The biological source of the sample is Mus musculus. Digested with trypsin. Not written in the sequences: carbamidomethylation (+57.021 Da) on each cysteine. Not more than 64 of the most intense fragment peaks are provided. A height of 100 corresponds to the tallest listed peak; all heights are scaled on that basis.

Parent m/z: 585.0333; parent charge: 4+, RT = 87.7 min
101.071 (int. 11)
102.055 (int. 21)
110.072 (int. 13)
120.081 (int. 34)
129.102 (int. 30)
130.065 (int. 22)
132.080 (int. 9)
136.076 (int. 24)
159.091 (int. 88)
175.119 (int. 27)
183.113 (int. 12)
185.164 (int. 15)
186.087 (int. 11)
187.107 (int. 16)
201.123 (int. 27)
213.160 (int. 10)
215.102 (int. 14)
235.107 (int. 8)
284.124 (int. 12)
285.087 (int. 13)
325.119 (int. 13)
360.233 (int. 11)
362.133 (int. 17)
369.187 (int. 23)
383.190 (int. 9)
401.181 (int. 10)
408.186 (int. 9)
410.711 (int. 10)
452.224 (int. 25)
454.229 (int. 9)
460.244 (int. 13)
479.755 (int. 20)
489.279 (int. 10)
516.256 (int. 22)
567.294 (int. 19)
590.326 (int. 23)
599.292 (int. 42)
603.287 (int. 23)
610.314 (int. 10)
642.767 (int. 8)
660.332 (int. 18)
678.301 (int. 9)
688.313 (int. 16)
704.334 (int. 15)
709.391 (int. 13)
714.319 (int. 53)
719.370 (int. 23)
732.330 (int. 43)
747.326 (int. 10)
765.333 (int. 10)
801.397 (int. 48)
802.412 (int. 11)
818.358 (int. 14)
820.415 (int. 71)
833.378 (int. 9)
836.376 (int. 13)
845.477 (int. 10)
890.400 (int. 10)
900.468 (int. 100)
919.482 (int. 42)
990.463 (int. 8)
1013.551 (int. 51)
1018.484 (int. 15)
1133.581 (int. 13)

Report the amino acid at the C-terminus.
The residue is arginine (R).

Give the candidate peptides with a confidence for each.
RPDFSETGQWDVVTETEGKR
Certainty: secure

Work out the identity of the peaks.
159.091 immonium W, 820.415 y7, 714.319 b6-H2O, 732.330 b6, 919.482 y8, 120.081 immonium F, 175.119 y1, 201.123 internal-VT, 719.370 y6, 590.326 y5, 369.187 b3, 603.287 b5, 516.256 b4, 102.055 immonium E, 567.294 y10++, 660.332 y11++, 187.107 internal-DV-CO, 704.334 a6, 215.102 internal-DV, 460.244 y8++, 1133.581 y10, 183.113 internal-VT-H2O, 360.233 y3, 186.087 internal-GQ, 101.071 immonium Q, 802.412 y7-H2O, 489.279 y4, 890.400 b8, 401.181 internal-WDV, 410.711 y7++, 408.186 b7-H2O++, 833.378 b7, 235.107 internal-FS